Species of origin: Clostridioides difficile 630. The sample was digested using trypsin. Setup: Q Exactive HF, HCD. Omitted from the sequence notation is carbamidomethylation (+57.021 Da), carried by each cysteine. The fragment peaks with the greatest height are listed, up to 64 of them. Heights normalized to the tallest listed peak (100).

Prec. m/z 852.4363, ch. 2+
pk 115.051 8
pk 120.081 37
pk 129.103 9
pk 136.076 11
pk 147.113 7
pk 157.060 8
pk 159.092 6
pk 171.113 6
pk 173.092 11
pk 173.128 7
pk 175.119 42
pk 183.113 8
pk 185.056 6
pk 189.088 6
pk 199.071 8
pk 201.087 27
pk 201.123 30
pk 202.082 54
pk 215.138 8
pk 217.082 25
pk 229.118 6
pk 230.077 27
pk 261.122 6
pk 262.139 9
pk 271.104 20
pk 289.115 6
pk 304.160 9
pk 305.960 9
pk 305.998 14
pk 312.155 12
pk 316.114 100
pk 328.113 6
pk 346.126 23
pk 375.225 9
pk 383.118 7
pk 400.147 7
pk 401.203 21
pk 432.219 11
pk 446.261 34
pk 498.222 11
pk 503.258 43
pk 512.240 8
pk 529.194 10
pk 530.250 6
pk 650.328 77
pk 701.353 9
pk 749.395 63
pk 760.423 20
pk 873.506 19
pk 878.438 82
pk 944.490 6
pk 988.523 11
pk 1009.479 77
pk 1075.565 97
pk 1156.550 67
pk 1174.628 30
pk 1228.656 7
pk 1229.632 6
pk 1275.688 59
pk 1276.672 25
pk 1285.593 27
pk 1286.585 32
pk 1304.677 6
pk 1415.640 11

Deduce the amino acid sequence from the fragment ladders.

The precursor sits at m/z 852.4363 with charge 2+, so the neutral mass is 1702.858 Da.

In the y series, reading runs from the C-terminus and begins at water plus a proton (19.018):
y1 147.113: +128.095 = K
y2 262.139: +115.026 = D
y3 375.225: +113.086 = L/I
y4 446.261: +71.036 = A
y 760.423: +314.162 = a mass that would fit K + W
y 873.506: +113.083 = L/I
y 988.523: +115.017 = D
y 1075.565: +87.042 = S
y 1174.628: +99.063 = V
y 1275.688: +101.060 = T
Last y ion to whole peptide (MH+): 428.18 = residues not identified by this step

From the N-terminus, the b series, with one proton (1.007) as its origin:
b2 201.087: +200.080 = a mass that would fit A + E
b3 316.114: +115.027 = D
b5 530.250: +214.136 = a mass that would fit L/I + T

Joining the ladders at b 316.114 and y 1275.688: 113.07 = L/I

So far the sequence reads [200.080 Da]DLTVSDL[314.162 Da]ALDK, with masses in place of the unread parts. Each L may be isoleucine.

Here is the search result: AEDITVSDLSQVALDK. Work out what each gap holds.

The gap of 200.080 is AE, calculated 200.080.
The gap of 314.162 is SQV, calculated 314.159.
Total: 1702.863 Da calculated, 1702.858 Da from the precursor.

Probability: 0.99
What each peak is: {"y1": 147.113, "y2": 262.139, "y3": 375.225, "y4": 446.261, "y7": 760.423, "y8": 873.506, "y9": 988.523, "y10": 1075.565, "y11": 1174.628, "y12": 1275.688, "b2": 201.087, "b3": 316.114, "b5": 530.250, "y1-H2O": 129.103, "b5-H2O": 512.240, "a2": 173.092}
Looks chimeric with: SNSEEFMEVFAQER (2+, m/z 851.87): y1 175.119, b2 202.082, b3 289.115, y2 304.160, y3 432.219, y4 503.258, y5 650.328, y6 749.395, y7 878.438, y8 1009.479, y9 1156.550, y10 1285.593